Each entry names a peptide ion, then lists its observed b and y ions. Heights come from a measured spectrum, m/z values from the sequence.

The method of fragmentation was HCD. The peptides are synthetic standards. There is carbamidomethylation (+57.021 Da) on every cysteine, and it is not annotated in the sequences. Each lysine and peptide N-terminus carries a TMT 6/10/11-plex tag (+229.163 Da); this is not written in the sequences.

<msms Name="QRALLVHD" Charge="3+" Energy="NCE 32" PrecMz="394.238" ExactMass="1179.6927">
<m_z>134.045 257.669 271.104 293.187 349.729 358.229 370.172 406.271 455.805 483.256 524.335 596.340 698.451 811.535 910.604</m_z>
<I>0.05 0.06 0.25 0.04 0.25 0.04 0.03 1.00 0.88 0.02 0.01 0.01 0.05 0.19 0.02</I>
<annotation>"y1" "b2²⁺" "y2" "b3²⁺" "b4²⁺" "b1" "y3" "b5²⁺" "b6²⁺" "y4" "b7²⁺" "y5" "b4" "b5" "b6"</annotation>
</msms>

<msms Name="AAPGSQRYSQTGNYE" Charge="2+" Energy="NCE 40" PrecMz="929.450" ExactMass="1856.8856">
<m_z>148.060 301.207 311.124 372.244 449.259 469.297 574.307 613.351 638.336 688.860 717.370 741.409 774.392 855.924 1117.491 1245.549 1389.603 1486.656 1557.693</m_z>
<I>0.02 1.00 0.11 0.69 0.08 0.02 0.02 0.08 0.02 0.02 0.03 0.06 0.12 0.01 0.02 0.01 0.02 0.09 0.03</I>
<annotation>"y1" "b1" "y2" "b2" "b7²⁺" "b3" "b9²⁺" "b5" "b10²⁺" "b11²⁺" "b12²⁺" "b6" "b13²⁺" "b14²⁺" "y9" "y10" "y12" "y13" "y14"</annotation>
</msms>

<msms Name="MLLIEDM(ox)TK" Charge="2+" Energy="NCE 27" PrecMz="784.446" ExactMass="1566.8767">
<m_z>361.211 376.276 474.295 477.323 587.379 624.359 700.463 739.386 829.505 868.428 944.532 981.512 1094.596 1192.615 1207.681</m_z>
<I>0.74 0.49 0.75 0.18 1.00 0.66 0.70 0.33 0.34 0.43 0.80 0.28 0.24 0.11 0.27</I>
<annotation>"b1" "y1" "b2" "y2" "b3" "y3" "b4" "y4" "b5" "y5" "b6" "y6" "y7" "b8" "y8"</annotation>
</msms>

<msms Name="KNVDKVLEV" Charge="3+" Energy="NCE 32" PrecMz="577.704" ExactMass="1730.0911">
<m_z>294.218 351.239 400.773 458.287 459.281 636.916 686.450 742.992 816.539 931.566 1144.677</m_z>
<I>0.18 0.12 0.24 1.00 0.06 0.12 0.12 0.06 0.29 0.12 0.06</I>
<annotation>"b1²⁺" "b2²⁺" "b3²⁺" "b4²⁺" "y4" "b5²⁺" "b6²⁺" "b7²⁺" "y5" "y6" "y8"</annotation>
</msms>

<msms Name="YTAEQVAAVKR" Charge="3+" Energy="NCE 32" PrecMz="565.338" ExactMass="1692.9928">
<m_z>175.119 316.226 351.745 387.263 393.234 436.798 494.281 500.827 532.377 600.867 631.445 651.391 694.361 702.482 760.448 773.519 822.419 872.588 921.488 992.525 1000.646 1063.562 1129.689 1162.631 1301.774</m_z>
<I>0.64 0.06 0.04 0.11 0.28 0.06 0.23 0.51 0.07 0.24 0.08 0.66 0.99 0.20 0.66 0.49 1.00 0.15 0.20 0.12 0.09 0.08 0.09 0.08 0.04</I>
<annotation>"y1" "y3²⁺" "y4²⁺" "y5²⁺" "b1" "y6²⁺" "b2" "y7²⁺" "y2" "y9²⁺" "y3" "y10²⁺" "b4" "y4" "b10²⁺" "y5" "b5" "y6" "b6" "b7" "y7" "b8" "y8" "b9" "y10"</annotation>
</msms>

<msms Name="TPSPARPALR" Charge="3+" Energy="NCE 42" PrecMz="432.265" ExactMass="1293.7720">
<m_z>175.119 228.650 288.203 306.701 331.218 342.219 359.240 390.746 420.250 428.271 434.262 456.293 468.777 482.788 504.295 515.303 560.837 683.393 780.484 867.516 936.546 964.569</m_z>
<I>0.93 0.09 0.08 0.01 0.99 0.06 0.16 0.16 0.12 0.02 0.07 1.00 0.06 0.46 0.11 0.85 0.04 0.08 0.04 0.03 0.05 0.04</I>
<annotation>"y1" "y4²⁺" "y2" "y5²⁺" "b1" "y6²⁺" "y3" "y7²⁺" "b6²⁺" "b2" "y8²⁺" "y4" "b7²⁺" "y9²⁺" "b8²⁺" "b3" "b9²⁺" "b5" "y7" "y8" "b7" "y9"</annotation>
</msms>

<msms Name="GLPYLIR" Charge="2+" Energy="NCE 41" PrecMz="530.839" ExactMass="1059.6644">
<m_z>175.119 287.192 288.203 331.205 400.276 401.287 497.328 564.350 660.392 661.403 773.476 774.487</m_z>
<I>1.00 0.37 0.10 0.01 0.99 0.17 0.09 0.03 0.89 0.48 0.31 0.14</I>
<annotation>"y1" "b1" "y2" "y5²⁺" "b2" "y3" "b3" "y4" "b4" "y5" "b5" "y6"</annotation>
</msms>

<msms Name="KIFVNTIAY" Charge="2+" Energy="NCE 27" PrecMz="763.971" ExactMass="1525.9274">
<m_z>182.081 253.118 473.828 530.850 581.373 587.428 637.915 673.434 700.512 847.581 946.649 1060.692 1161.740 1274.824 1345.861</m_z>
<I>0.02 0.03 0.06 0.15 0.82 0.03 0.93 1.00 0.02 0.03 0.05 0.05 0.06 0.03 0.01</I>
<annotation>"y1" "y2" "b4²⁺" "b5²⁺" "b6²⁺" "b1" "b7²⁺" "b8²⁺" "b2" "b3" "b4" "b5" "b6" "b7" "b8"</annotation>
</msms>

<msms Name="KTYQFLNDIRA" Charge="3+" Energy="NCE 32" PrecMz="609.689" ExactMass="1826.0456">
<m_z>246.156 294.218 344.742 359.240 426.273 490.302 563.837 587.428 588.310 620.379 677.400 701.394 734.914 791.456 848.462 976.521 979.598 1240.632</m_z>
<I>0.02 0.03 0.05 1.00 0.09 0.18 0.18 0.02 0.02 0.12 0.06 0.03 1.00 0.02 0.04 0.02 0.01 0.01</I>
<annotation>"y2" "b1²⁺" "b2²⁺" "y3" "b3²⁺" "b4²⁺" "b5²⁺" "b1" "y5" "b6²⁺" "b7²⁺" "y6" "b8²⁺" "b9²⁺" "y7" "y8" "b4" "y10"</annotation>
</msms>

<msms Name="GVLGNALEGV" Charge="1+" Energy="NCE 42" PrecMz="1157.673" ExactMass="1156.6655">
<m_z>118.086 175.108 287.192 386.260 499.344 556.366 670.409 741.446 854.530</m_z>
<I>0.01 0.01 1.00 0.90 0.31 0.30 0.53 0.12 0.02</I>
<annotation>"y1" "y2" "b1" "b2" "b3" "b4" "b5" "b6" "b7"</annotation>
</msms>